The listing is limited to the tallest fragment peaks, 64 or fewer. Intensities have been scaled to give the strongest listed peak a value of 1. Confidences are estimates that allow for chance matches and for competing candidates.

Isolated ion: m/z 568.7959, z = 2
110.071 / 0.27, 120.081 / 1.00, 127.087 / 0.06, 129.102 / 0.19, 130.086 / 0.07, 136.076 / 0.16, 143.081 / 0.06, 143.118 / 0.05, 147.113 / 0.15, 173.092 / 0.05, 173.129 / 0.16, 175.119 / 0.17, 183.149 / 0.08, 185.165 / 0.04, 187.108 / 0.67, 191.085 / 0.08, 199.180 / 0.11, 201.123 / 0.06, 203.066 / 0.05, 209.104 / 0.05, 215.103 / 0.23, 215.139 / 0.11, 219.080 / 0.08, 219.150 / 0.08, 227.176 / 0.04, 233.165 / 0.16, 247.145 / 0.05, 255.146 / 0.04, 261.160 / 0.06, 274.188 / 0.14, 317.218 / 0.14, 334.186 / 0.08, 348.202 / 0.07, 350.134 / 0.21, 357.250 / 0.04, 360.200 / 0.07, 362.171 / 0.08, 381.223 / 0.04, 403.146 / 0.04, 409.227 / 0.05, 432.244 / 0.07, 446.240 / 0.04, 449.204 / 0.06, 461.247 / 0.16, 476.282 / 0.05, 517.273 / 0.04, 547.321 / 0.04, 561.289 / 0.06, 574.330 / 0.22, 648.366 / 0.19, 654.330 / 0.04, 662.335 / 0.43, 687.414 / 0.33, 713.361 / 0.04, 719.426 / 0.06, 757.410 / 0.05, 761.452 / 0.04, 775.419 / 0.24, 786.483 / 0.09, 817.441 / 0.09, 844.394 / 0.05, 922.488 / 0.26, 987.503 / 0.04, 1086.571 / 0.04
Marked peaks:
147.11	y1 +K
317.22	y3 +GL
432.24	y4 +D
561.29	y5 +E
662.34	y6 +T
775.42	y7 +L
922.49	y8 +F
215.10	b2 +DV
362.17	b3 +F
129.10	y1-H2O
130.09	y1-NH3
757.41	y7-H2O
187.11	a2
215.14	LT internal
219.15	VF-CO internal
233.17	FL-CO internal
247.15	VF internal
261.16	FL internal
403.15	TEDG internal
120.08	Imm-F
Ranking:
- DVFLTEDGLK (99%)
Formula: C51H81N11O18 | Theoretical neutral mass: 1135.5761 Da | Error: +1.0 ppm | Explained intensity: 51% | Bond coverage: 7 of 9 | Observed mass: 1135.577 Da
Likely co-fragmented peptide: SDFVLITGGAR, 2+, precursor 568.31. Ions: y1 175.12, b2 203.07, b3 350.13, y4 360.20, b4 449.20, y5 461.25, y6 574.33, y7 687.41, y8 786.48

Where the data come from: Protease: trypsin. How were the spectra acquired? On Orbitrap Exploris 480, using HCD.